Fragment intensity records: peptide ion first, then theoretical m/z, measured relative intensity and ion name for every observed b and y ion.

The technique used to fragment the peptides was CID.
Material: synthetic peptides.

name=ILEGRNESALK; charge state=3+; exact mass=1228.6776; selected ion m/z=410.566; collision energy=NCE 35
227.175 (9) [b2]
437.741 (7) [y8^2]
502.262 (100) [y9^2]
558.804 (19) [y10^2]

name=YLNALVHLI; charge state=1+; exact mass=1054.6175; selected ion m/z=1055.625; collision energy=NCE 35
382.245 (10) [y3]
462.235 (2) [b4]
481.313 (5) [y4]
575.319 (3) [b5]
594.397 (1) [y5]
665.434 (1) [y6]
674.387 (5) [b6]
779.477 (3) [y7]
811.446 (40) [b7]
924.530 (100) [b8]

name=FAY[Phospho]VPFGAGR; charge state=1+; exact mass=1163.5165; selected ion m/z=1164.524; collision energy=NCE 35
360.199 (25) [y4]
462.142 (15) [b3]
507.267 (4) [y5]
561.211 (6) [b4]
604.320 (100) [y6]
658.264 (4) [b5]
703.389 (16) [y7]
805.332 (8) [b6]
862.354 (3) [b7]
933.391 (15) [b8]
946.418 (12) [y8]
990.412 (9) [b9]
1017.455 (13) [y9]

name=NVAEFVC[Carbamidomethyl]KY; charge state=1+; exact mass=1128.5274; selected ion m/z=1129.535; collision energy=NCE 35
414.198 (14) [b4]
470.207 (67) [y3]
561.267 (52) [b5]
569.275 (38) [y4]
660.335 (100) [b6]
716.344 (62) [y5]
820.366 (61) [b7]
845.386 (43) [y6]
916.423 (58) [y7]
948.461 (50) [b8]
1015.492 (16) [y8]

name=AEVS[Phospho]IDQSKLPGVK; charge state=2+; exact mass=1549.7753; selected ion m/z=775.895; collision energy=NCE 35
246.181 (2) [y2]
300.155 (6) [b3]
303.203 (23) [y3]
364.737 (2) [y7^2]
400.255 (100) [y4]
428.766 (2) [y8^2]
467.154 (3) [b4]
513.340 (21) [y5]
519.729 (2) [b9^2]
542.822 (4) [y10^2]
576.271 (2) [b10^2]
580.238 (9) [b5]
624.797 (2) [b11^2]
626.321 (4) [y11^2]
641.434 (8) [y6]
653.308 (4) [b12^2]
675.855 (15) [y12^2]
695.265 (15) [b6]
702.842 (10) [b13^2]
740.376 (10) [y13^2]
823.323 (2) [b7]
856.525 (27) [y8]
910.355 (3) [b8]
971.552 (30) [y9]
1038.450 (12) [b9]
1084.636 (9) [y10]
1151.534 (30) [b10]
1251.634 (2) [y11]
1404.677 (8) [b13]

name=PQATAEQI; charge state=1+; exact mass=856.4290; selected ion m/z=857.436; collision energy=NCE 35
260.160 (2) [y2]
297.156 (20) [b3]
389.203 (1) [y3]
398.203 (19) [b4]
460.240 (3) [y4]
469.241 (31) [b5]
561.288 (14) [y5]
598.283 (81) [b6]
632.325 (19) [y6]
726.342 (100) [b7]
760.384 (4) [y7]

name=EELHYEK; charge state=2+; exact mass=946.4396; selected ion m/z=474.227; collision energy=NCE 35
147.113 (19) [y1]
255.121 (3) [b4^2]
259.092 (34) [b2]
276.155 (22) [y2]
288.642 (14) [y4^2]
336.653 (2) [b5^2]
345.184 (36) [y5^2]
372.177 (12) [b3]
401.174 (31) [b6^2]
409.706 (36) [y6^2]
439.219 (100) [y3]
509.235 (20) [b4]
576.278 (61) [y4]
672.299 (25) [b5]
689.362 (92) [y5]
801.341 (47) [b6]
818.404 (20) [y6]

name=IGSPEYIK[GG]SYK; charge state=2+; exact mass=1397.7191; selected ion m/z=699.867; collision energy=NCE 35
258.145 (1) [b3]
310.176 (1) [y2]
397.208 (8) [y3]
484.240 (1) [b5]
571.298 (100) [y8^2]
614.814 (29) [y9^2]
639.346 (11) [y4]
643.325 (9) [y10^2]
647.304 (3) [b6]
752.430 (9) [y5]
760.388 (2) [b7]
915.493 (17) [y6]
1002.525 (4) [b8]
1044.536 (4) [y7]
1141.589 (11) [y8]
1228.621 (1) [y9]
1252.621 (2) [b10]
1285.642 (2) [y10]

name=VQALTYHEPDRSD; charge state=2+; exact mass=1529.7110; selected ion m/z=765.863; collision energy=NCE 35
228.134 (7) [b2]
299.171 (19) [b3]
377.178 (23) [y3]
412.255 (4) [b4]
428.183 (4) [y7^2]
471.738 (1) [b8^2]
492.205 (3) [y4]
509.715 (4) [y8^2]
513.303 (4) [b5]
520.264 (2) [b9^2]
560.239 (9) [y9^2]
577.777 (3) [b10^2]
589.258 (100) [y5]
616.781 (21) [y10^2]
652.299 (74) [y11^2]
655.828 (25) [b11^2]
676.366 (12) [b6]
699.344 (39) [b12^2]
716.329 (16) [y12^2]
718.300 (53) [y6]
813.425 (27) [b7]
855.359 (68) [y7]
942.468 (64) [b8]
1018.422 (51) [y8]
1039.521 (2) [b9]
1119.470 (62) [y9]
1154.548 (19) [b10]
1232.554 (15) [y10]
1303.591 (36) [y11]

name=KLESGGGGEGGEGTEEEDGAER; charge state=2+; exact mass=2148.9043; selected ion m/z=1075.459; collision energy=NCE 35
371.229 (9) [b3]
375.199 (2) [y3]
432.220 (100) [y4]
458.261 (3) [b4]
547.247 (8) [y5]
558.252 (1) [b13^2]
572.304 (6) [b6]
629.325 (6) [b7]
668.268 (2) [y13^2]
676.290 (17) [y6]
686.347 (8) [b8]
732.790 (1) [y14^2]
761.300 (5) [y15^2]
789.811 (2) [y16^2]
802.340 (2) [b17^2]
805.332 (43) [y7]
815.389 (24) [b9]
818.322 (1) [y17^2]
846.833 (3) [y18^2]
859.853 (4) [b18^2]
872.411 (11) [b10]
890.349 (2) [y19^2]
923.882 (2) [b20^2]
929.432 (6) [b11]
934.375 (22) [y8]
954.870 (10) [y20^2]
988.404 (3) [b21^2]
1011.412 (27) [y21^2]
1035.422 (20) [y9]
1058.475 (52) [b12]
1092.444 (66) [y10]
1216.544 (12) [b14]
1221.487 (14) [y11]
1278.508 (18) [y12]
1335.530 (69) [y13]
1345.587 (15) [b15]
1464.572 (8) [y14]
1474.629 (10) [b16]
1521.594 (20) [y15]
1578.615 (9) [y16]
1603.672 (10) [b17]
1635.636 (15) [y17]
1692.658 (14) [y18]
1718.699 (71) [b18]
1779.690 (31) [y19]
1908.733 (9) [y20]
1975.800 (8) [b21]

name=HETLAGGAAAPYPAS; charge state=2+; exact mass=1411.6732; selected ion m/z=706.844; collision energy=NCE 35
274.140 (29) [y3]
437.203 (3) [y4]
440.220 (1) [b10^2]
481.241 (2) [b4]
488.746 (2) [b11^2]
534.256 (64) [y5]
552.278 (6) [b5]
570.278 (4) [b12^2]
605.293 (37) [y6]
609.299 (5) [b6]
618.804 (16) [b13^2]
654.323 (44) [b14^2]
666.321 (5) [b7]
676.330 (11) [y7]
737.358 (10) [b8]
747.367 (3) [y8]
804.389 (2) [y9]
808.395 (34) [b9]
861.410 (7) [y10]
879.432 (100) [b10]
932.447 (3) [y11]
976.485 (2) [b11]
1139.548 (64) [b12]

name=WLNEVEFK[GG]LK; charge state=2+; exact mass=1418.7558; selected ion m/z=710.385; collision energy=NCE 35
260.197 (6) [y2]
300.171 (18) [b2]
389.727 (1) [y5^2]
414.214 (13) [b3]
502.335 (16) [y3]
503.782 (7) [y7^2]
543.256 (20) [b4]
560.803 (24) [y8^2]
580.790 (1) [b8^2]
617.346 (14) [y9^2]
637.332 (7) [b9^2]
642.325 (22) [b5]
649.403 (44) [y4]
771.367 (10) [b6]
778.446 (80) [y5]
877.514 (54) [y6]
918.436 (5) [b7]
1006.557 (24) [y7]
1120.600 (100) [y8]
1160.573 (13) [b8]
1233.684 (6) [y9]
1273.658 (19) [b9]

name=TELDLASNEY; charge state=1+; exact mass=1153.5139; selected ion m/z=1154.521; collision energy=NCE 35
512.199 (5) [y4]
572.293 (5) [b5]
583.236 (6) [y5]
643.330 (17) [b6]
696.320 (7) [y6]
730.362 (8) [b7]
811.347 (4) [y7]
844.405 (13) [b8]
924.431 (9) [y8]
973.447 (100) [b9]